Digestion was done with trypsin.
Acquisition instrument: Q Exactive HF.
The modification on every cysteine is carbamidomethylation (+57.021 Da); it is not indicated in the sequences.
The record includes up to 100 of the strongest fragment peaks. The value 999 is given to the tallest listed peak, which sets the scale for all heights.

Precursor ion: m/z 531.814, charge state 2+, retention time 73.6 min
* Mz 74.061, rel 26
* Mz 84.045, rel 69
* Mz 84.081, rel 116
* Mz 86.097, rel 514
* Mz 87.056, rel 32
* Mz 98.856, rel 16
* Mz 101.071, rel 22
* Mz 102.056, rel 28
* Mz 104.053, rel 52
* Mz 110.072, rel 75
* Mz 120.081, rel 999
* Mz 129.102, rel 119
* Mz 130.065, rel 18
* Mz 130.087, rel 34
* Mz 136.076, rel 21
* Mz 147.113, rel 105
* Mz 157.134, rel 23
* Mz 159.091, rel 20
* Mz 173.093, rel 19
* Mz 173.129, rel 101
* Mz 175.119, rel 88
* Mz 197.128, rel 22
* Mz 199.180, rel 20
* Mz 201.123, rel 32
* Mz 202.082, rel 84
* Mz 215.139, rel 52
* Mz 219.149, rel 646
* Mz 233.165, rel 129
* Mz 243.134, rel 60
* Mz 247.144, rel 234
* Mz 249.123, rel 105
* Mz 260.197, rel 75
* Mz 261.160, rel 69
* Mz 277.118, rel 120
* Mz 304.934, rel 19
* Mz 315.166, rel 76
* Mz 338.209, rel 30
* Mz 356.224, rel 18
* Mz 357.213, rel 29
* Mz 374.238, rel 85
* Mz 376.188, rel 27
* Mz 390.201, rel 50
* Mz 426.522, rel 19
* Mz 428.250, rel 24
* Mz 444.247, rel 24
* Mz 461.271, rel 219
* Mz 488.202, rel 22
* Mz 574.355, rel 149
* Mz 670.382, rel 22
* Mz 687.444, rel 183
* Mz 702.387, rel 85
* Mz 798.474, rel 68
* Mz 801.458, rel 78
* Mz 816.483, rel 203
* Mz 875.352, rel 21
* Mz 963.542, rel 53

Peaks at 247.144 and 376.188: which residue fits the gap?
Gap: 129.044 | Match: glutamate (E) | Residue mass: 129.043

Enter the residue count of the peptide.
Length: 9 residues.

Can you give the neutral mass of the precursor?
The m/z less the proton mass (1.00728), all multiplied by 2, is 1061.613 Da.

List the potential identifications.
VFELLSNLK
Assignment confidence: 99%

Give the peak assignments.
84.045 → imm. E-H2O
84.081 → imm. K-NH3
86.097 → imm. L/I
87.056 → imm. N
102.056 → imm. E
120.081 → imm. F
129.102 → y1-H2O
130.087 → y1-NH3
147.113 → y1
173.129 → int LS-CO
201.123 → int LS
202.082 → int SN
215.139 → int EL-CO
219.149 → a2
243.134 → int EL
247.144 → b2
249.123 → int FE-CO
260.197 → y2
277.118 → int FE
315.166 → int LSN
357.213 → y3-NH3
374.238 → y3
376.188 → b3
390.201 → int FEL
428.250 → int LLSN
444.247 → y4-NH3
461.271 → y4
574.355 → y5
687.444 → y6
798.474 → y7-H2O
816.483 → y7
963.542 → y8